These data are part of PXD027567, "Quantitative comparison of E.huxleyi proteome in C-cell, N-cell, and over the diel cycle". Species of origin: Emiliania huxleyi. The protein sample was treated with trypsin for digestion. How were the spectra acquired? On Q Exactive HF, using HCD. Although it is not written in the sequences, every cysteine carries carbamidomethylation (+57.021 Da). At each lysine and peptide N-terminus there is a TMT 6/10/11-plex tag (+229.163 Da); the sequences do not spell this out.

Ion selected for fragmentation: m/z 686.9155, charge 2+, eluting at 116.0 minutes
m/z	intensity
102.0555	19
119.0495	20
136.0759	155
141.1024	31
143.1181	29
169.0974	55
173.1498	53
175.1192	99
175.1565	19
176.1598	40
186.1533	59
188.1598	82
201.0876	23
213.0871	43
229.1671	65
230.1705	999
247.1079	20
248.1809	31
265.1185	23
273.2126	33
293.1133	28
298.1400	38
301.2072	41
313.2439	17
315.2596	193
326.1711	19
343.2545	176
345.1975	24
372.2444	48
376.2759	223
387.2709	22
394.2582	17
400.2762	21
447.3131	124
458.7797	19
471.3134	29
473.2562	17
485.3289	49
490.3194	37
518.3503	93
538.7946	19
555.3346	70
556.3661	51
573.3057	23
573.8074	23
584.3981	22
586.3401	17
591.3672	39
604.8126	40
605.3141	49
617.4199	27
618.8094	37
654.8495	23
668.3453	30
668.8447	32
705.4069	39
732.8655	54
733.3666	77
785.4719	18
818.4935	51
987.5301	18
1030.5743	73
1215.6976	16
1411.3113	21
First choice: LPDLNTNK, confident, 99%
Explained intensity: 48%
Species: Emiliania huxleyi
Observed mass: 1371.816 Da
Fragment matches: 230.1705 is tag ion | 315.2596 is a1 | 326.1711 is internal PDL | 343.2545 is b1 | 376.2759 is y1 | 490.3194 is y2 | 555.3346 is b3 | 591.3672 is y3 | 705.4069 is y4 | 818.4935 is y5 | 1030.5743 is y7